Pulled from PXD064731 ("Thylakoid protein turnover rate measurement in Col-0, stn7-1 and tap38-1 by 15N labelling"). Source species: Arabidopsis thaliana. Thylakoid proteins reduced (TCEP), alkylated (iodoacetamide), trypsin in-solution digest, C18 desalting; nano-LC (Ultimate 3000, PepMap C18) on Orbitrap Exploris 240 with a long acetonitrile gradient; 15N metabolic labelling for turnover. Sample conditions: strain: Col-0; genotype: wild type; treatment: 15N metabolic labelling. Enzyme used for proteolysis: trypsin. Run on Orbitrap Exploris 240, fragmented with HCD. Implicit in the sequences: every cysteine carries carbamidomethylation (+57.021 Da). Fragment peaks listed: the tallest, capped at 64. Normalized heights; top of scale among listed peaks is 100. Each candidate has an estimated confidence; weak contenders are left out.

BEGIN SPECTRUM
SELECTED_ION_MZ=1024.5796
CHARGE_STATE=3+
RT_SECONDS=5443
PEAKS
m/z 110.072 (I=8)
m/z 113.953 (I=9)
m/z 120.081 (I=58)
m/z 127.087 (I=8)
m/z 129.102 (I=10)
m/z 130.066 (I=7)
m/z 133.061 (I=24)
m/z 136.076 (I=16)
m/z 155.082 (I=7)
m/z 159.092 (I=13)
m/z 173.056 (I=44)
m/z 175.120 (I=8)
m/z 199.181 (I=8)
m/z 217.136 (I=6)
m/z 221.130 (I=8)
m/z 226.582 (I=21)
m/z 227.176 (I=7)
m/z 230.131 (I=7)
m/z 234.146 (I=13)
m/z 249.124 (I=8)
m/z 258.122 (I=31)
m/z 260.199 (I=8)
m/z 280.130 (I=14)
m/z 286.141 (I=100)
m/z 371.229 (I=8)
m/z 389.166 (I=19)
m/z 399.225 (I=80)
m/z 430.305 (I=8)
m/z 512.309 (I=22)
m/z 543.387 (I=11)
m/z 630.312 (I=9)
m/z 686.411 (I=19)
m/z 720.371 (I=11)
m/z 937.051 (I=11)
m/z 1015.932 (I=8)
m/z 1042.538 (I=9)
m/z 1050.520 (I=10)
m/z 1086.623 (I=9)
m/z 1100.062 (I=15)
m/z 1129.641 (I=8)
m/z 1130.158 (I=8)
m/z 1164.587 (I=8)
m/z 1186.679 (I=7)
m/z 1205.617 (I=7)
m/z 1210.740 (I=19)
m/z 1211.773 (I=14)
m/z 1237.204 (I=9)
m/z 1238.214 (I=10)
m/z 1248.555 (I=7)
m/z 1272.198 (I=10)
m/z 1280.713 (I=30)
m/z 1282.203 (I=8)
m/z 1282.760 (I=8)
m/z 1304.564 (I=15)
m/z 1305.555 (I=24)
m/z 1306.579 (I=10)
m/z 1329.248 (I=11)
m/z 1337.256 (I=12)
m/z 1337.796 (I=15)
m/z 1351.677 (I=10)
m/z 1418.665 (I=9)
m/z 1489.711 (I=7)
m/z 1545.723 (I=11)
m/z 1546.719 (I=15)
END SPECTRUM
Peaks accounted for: 260.199 is y2 +LK, 430.305 is y4 +GI, 543.387 is y5 +I, 1210.740 is y12, 937.051 is y19 2+, 1129.641 is y23 2+, 1186.679 is y24 2+ +N, 1237.204 is y25 2+ +T, 1280.713 is y26 2+ +S, 1337.256 is y27 2+ +L, 173.056 is b1 +(+43.01)-E, 286.141 is b2 +I, 399.225 is b3 +I, 512.309 is b4 +L, 129.102 is y1-H2O, 1272.198 is y26-NH3 2+, 371.229 is a3, 199.181 is II-CO internal, 227.176 is II internal, 110.072 is Imm-H
Suggested sequence: (+43.01)-EIILSTNSGQIGVLANHAPIATAVDIGILK - 40%; or something unlisted - 60%
Observed mass: 3070.717 Da